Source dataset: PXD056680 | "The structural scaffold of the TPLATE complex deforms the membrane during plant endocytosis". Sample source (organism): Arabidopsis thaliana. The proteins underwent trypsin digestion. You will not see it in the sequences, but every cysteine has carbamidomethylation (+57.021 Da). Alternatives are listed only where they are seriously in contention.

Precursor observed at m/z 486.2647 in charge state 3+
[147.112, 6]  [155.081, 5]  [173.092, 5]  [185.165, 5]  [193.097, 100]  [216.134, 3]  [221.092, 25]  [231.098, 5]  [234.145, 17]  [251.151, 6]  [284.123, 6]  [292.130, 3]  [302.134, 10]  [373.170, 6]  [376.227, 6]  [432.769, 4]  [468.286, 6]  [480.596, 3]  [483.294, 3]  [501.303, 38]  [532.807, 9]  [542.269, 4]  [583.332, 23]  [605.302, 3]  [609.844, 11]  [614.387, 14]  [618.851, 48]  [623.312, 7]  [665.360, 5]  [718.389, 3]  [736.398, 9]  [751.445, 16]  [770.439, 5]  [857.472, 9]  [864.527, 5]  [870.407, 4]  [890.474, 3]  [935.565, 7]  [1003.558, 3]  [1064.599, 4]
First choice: GYATEALHLPGISK (99%)
Chemical formula: C66H105N17O20; Explained intensity: 86%; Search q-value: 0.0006; Observed mass: 1455.772 Da; Specificity: one end was not made by the enzyme; Order not fixed by the main ion series: G1-Y2, P10-I12
Peak assignments: y1 (147.112), y2 (234.145), y5 (501.303), y5++ (251.151), y6 (614.387), y7 (751.445), y7++ (376.227), y8 (864.527), y8++ (432.769), y9 (935.565), y9++ (468.286), y10 (1064.599), y10++ (532.807), y11++ (583.332), y12++ (618.851), b2 (221.092), b3 (292.130), y2-H2O (216.134), y5-H2O (483.294), y12-H2O++ (609.844), a2 (193.097), internal PG (155.081), internal AT (173.092), internal TE (231.098), internal ATE-H2O (284.123), internal ATE (302.134), internal ATEA (373.170)